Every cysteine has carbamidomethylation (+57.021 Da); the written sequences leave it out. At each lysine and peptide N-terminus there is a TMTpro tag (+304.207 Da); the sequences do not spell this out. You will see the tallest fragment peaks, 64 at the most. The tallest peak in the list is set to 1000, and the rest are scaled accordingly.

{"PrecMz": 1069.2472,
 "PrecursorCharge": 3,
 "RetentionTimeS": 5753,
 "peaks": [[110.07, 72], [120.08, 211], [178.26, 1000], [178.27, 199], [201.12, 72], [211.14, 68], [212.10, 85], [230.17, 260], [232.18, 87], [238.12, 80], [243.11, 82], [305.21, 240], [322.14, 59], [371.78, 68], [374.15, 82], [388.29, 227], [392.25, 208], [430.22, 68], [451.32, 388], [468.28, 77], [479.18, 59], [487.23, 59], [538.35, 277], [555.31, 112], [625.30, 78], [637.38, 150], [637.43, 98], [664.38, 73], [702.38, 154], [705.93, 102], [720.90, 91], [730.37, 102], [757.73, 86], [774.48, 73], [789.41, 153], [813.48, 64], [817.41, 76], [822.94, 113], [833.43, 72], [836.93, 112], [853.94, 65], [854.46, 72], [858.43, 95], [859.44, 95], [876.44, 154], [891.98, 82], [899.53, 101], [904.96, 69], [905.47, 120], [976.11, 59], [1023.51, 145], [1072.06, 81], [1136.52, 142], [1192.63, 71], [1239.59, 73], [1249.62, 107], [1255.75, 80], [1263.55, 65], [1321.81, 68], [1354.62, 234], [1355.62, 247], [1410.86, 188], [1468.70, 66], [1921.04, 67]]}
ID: SYFSSFTDDIISQPMLKGEK, 99%
Mods: only the fixed ones; Molecular formula: C127[13C]21H232N26[15N]6O43S; Theoretical neutral mass: 3204.7198 Da; Share of listed intensity explained: 39%; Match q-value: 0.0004; Neutral mass: 3204.720 Da; Order not shown by the fragments: T7-D8, S12-Q13, P14-K17, G18-E19
Assigned peaks: 451.32 (y1), 1355.62 (b9 iso1), 305.21 (whole tag), 1354.62 (b9), 120.08 (imm(F)), 392.25 (b1), 1410.86 (y7), 702.38 (b3), 876.44 (b5), 789.41 (b4), 637.38 (y3), 1023.51 (b6), 555.31 (b2), 705.93 (y7 2+), 859.44 (b5-H2O iso1), 858.43 (b5-H2O), 774.48 (internal PMLK), 1239.59 (b8), 813.48 (y9 2+), 322.14 (internal FSS), 479.18 (internal FTDD)

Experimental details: The sample was obtained from Mus musculus. Sample details: material: heart. Proteolysis: trypsin. Instrument: Orbitrap Fusion Lumos; fragmentation: HCD.